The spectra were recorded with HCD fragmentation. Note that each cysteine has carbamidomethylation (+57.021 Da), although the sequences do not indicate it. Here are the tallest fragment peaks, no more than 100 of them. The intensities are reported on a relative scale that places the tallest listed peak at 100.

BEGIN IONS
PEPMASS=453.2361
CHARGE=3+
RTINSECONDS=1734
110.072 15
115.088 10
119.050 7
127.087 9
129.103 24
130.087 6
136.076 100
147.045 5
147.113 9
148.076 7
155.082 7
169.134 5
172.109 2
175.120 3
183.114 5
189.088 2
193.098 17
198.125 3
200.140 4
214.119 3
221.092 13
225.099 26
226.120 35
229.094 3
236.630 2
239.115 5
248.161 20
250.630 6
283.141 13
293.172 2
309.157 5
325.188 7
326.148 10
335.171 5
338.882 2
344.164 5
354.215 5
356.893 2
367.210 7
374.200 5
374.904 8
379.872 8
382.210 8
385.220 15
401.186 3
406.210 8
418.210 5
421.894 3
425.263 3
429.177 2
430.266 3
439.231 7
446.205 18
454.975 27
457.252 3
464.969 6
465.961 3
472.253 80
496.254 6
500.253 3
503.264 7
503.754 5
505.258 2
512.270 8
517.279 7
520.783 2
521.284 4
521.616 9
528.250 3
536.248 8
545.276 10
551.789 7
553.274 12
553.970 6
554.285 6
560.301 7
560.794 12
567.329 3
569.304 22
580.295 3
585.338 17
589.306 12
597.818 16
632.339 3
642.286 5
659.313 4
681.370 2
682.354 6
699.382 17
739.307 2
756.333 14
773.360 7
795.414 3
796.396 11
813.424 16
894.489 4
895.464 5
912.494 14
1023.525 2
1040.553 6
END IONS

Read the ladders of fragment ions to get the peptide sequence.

The uncharged mass of the precursor at m/z 453.2361 (3+) is 1356.686 Da.

y ions: C-terminus first, starting mass water plus a proton (19.018):
y1 147.113: +128.095 = K
y2 248.161: +101.048 = T
y3 385.220: +137.059 = H
y4 472.253: +87.033 = S
y5 585.338: +113.085 = L/I
y6 699.382: +114.044 = N
y7 813.424: +114.042 = N
y8 912.494: +99.070 = V
y9 1040.553: +128.059 = Q
From the last y ion to the whole peptide (MH+): 317.14 = an open gap

The b-ion series, read from the N-terminus, with a start of 1.007 (one proton):
b2 221.092: +220.085 = a gap (could be G + Y, in either order)
b4 446.205: +225.113 = a gap (could be P + Q, in either order)
b5 545.276: +99.071 = V
b6 659.313: +114.037 = N
b7 773.360: +114.047 = N

Between the cleavages of b 221.092 and y 1040.553, by the precursor mass: 97.06 = P

What the steps support is [gap 220.085]PQVNNLSHTK; they leave the rest open. Mass does not tell L from I, so L stands for either.

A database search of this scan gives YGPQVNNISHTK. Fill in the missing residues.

- YG: calculated 220.085, observed 220.085
Whole peptide: calculated 1356.679 Da, measured 1356.686.

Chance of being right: 0.99
Annotated peaks: 147.113 y(1), 248.161 y(2), 385.220 y(3), 472.253 y(4), 236.630 y(4)²⁺, 585.338 y(5), 293.172 y(5)²⁺, 699.382 y(6), 813.424 y(7), 912.494 y(8), 1040.553 y(9), 520.783 y(9)²⁺, 569.304 y(10)²⁺, 379.872 y(10)³⁺, 597.818 y(11)²⁺, 221.092 b(2), 446.205 b(4), 545.276 b(5), 659.313 b(6), 773.360 b(7), 129.103 y(1)-H2O, 130.087 y(1)-NH3, 367.210 y(3)-H2O, 567.329 y(5)-H2O, 681.370 y(6)-H2O, 682.354 y(6)-NH3, 795.414 y(7)-H2O, 796.396 y(7)-NH3, 894.489 y(8)-H2O, 895.464 y(8)-NH3, 1023.525 y(9)-NH3, 512.270 y(9)-NH3²⁺, 560.301 y(10)-H2O²⁺, 560.794 y(10)-NH3²⁺, 589.306 y(11)-NH3²⁺, 429.177 b(4)-NH3, 528.250 b(5)-NH3, 642.286 b(6)-NH3, 756.333 b(7)-NH3, 193.098 a(2), 418.210 a(4), 517.279 a(5), 127.087 int(GP-CO), 155.082 int(GP), 198.125 int(PQ-CO), 214.119 int(VN), 225.099 int(SH), 226.120 int(PQ), 229.094 int(NN), 239.115 int(HT), 283.141 int(GPQ), 325.188 int(PQV), 326.148 int(SHT), 382.210 int(GPQV), 439.231 int(PQVN), 553.274 int(PQVNN), 110.072 imm. H, 136.076 imm. Y